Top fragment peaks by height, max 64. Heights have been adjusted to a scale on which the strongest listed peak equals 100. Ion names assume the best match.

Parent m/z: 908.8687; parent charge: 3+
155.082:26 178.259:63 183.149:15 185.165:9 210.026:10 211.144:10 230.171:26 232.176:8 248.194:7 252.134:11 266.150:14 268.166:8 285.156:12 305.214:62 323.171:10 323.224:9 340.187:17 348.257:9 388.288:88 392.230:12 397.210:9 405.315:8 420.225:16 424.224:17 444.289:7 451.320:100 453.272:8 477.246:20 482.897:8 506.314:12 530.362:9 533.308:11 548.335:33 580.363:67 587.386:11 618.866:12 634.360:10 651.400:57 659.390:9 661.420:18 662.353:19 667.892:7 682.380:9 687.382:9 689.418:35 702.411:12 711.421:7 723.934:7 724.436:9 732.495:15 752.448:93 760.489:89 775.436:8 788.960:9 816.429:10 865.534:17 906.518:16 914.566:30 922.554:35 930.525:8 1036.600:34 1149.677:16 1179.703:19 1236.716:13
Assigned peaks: 451.320 y1 +K(tmtpro), 580.363 y2 +E, 651.400 y3 +A, 752.448 y4 +T, 865.534 y5 +L, 922.554 y6 +G, 1036.600 y7 +N, 1149.677 y8 +I, 760.489 b4, 914.566 b6 +PG, 506.314 b7(2+) +P, 1179.703 b9 +PA, 1236.716 b10 +G, 618.866 b10(2+), 723.934 b12(2+) +PL, 930.525 b16(2+), 453.272 y6-NH3(2+), 185.165 a2, 732.495 a4, 155.082 internal-PG, 183.149 internal-PL-CO, 211.144 internal-PL, 252.134 internal-PGP, 266.150 internal-PPA, 268.166 internal-GPL, 285.156 internal-ING, 323.171 internal-GPPA, 340.187 internal-PLE, 397.210 internal-GPLE, 420.225 internal-PGPPA, 477.246 internal-PGPPAG, 530.362 internal-K(tmtpro)P, 533.308 internal-PPAGPL, 548.335 internal-DK(tmtpro), 587.386 internal-K(tmtpro)PG, 661.420 internal-LDK(tmtpro), 702.411 internal-DK(tmtpro)PG, 305.214 intact tag, 724.436 b12(2+) iso1
Ranked matches: {"VLDK(tmtpro)PGPPAGPLEINGLTAEK(tmtpro)": "very high, 99%"}
Calculated monoisotopic mass: 2723.5719 Da | Explained intensity: 70% | Cleavages seen: 14 of 20 | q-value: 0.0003 | Protein: Titin (Ttn, A2ASS6) | Residues: 27668-27688 | Protein's organism: Mus musculus | Measured neutral mass: 2723.584 Da | Residues whose order the peaks leave open: V1-K4, P5-G6, P8-A9, P11-L12

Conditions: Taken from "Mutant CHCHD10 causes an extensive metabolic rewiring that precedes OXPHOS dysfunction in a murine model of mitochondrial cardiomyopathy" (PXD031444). The sample was taken from Mus musculus. Experimental condition: material: heart. The peptides result from digestion with trypsin. These are HCD spectra acquired on Orbitrap Fusion Lumos.